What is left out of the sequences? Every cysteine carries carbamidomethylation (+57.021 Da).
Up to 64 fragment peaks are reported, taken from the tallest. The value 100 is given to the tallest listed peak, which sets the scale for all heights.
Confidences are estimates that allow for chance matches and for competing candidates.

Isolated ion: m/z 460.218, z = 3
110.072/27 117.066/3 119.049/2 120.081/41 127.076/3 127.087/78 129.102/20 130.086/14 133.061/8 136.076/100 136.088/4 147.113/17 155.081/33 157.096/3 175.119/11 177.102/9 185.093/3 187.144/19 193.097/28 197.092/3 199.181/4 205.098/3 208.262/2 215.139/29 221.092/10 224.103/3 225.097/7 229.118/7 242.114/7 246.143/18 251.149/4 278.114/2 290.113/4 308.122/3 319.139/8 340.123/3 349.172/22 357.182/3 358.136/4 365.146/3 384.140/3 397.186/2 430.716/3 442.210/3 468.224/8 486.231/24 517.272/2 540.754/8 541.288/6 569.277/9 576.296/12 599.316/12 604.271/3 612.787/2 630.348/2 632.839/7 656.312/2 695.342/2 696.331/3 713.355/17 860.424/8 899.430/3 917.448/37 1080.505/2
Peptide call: GPSGYGFNLHSDK
Certainty: 99%
Explained intensity: 79%
Bonds covered: 10 of 12
Source protein: Na(+)/H(+) exchange regulatory cofactor NHE-RF1 (NHERF1, O14745)
Taxon: Homo sapiens
Peak assignments: 110.072 (immonium H); 120.081 (immonium F); 127.087 (a2); 129.102 (y1-H2O); 130.086 (y1-NH3); 136.076 (immonium Y); 147.113 (y1); 155.081 (b2); 157.096 (internal PS-CO); 177.102 (internal GF-CO); 185.093 (internal PS); 193.097 (internal GY-CO); 205.098 (internal GF); 221.092 (internal GY); 224.103 (b3-H2O); 225.097 (internal HS); 242.114 (b3); 251.149 (internal LH); 278.114 (internal GYG); 290.113 (internal SGY-H2O); 308.122 (internal SGY); 319.139 (internal GFN); 340.123 (internal HSD); 349.172 (y3); 357.182 (y6^2+); 365.146 (internal SGYG); 430.716 (y7^2+); 468.224 (y4-H2O); 486.231 (y4); 540.754 (y9^2+); 569.277 (y10^2+); 599.316 (y5); 604.271 (y11-NH3^2+); 612.787 (y11^2+); 695.342 (y6-H2O); 696.331 (y6-NH3); 713.355 (y6); 860.424 (y7); 899.430 (y8-H2O); 917.448 (y8); 1080.505 (y9)

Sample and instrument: Source organism: Homo sapiens. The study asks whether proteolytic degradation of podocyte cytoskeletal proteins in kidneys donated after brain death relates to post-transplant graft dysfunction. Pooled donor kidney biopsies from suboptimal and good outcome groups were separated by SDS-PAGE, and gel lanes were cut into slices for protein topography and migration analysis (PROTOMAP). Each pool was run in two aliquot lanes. Sample details: run type: fraction series; material: kidney cortex biopsy, pooled; fraction: gel slice 14. Protease for the digest: trypsin. The instrument in this experiment was Q Exactive HF.